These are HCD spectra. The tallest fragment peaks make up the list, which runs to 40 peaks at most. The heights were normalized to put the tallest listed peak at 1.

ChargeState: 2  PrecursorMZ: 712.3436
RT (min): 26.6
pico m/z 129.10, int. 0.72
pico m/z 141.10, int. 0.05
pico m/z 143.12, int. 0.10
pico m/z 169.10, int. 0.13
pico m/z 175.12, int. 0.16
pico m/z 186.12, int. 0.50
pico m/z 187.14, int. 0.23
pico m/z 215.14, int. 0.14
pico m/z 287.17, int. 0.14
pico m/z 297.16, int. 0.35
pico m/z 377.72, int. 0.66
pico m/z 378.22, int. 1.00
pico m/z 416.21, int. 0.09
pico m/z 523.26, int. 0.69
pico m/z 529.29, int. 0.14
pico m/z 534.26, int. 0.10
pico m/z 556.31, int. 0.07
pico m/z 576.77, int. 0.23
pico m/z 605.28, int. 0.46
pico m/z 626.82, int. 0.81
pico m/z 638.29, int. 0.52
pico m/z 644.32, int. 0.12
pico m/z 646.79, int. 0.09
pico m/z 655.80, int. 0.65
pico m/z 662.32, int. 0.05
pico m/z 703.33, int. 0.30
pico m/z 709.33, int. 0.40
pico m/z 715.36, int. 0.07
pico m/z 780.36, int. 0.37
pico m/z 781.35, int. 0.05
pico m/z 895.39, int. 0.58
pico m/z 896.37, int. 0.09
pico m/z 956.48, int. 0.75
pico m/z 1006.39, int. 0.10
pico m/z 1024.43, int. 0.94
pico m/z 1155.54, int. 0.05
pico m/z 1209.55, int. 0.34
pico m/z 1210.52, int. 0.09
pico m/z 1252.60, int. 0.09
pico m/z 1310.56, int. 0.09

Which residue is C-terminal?
It is arginine (R).

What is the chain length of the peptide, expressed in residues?
Peptide length = 13 residues.

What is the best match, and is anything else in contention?
ITGKEDAAN[Deamidated]NYAR
How sure: 0.98

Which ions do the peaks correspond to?
175.12 [y1] | 186.12 [int GK] | 187.14 [a2] | 215.14 [b2] | 416.21 [int TGKE] | 523.26 [y4] | 529.29 [b5] | 576.77 [y10^2] | 605.28 [y11^2] | 638.29 [y5] | 644.32 [b6] | 655.80 [y12^2] | 703.33 [p-18^2] | 709.33 [y6] | 715.36 [b7] | 780.36 [y7] | 895.39 [y8] | 1024.43 [y9] | 1209.55 [y11]

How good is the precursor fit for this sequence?
Error -0.9 ppm vs. calculated m/z 712.3442.

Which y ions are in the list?
y1, y4, y5, y6, y7, y8, y9, y10, y11 and y12.

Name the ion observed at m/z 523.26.
For m/z 523.26, the assignment is y4: the last 4 residues (NYAR), charge 1+.

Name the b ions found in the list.
b2, b5, b6 and b7.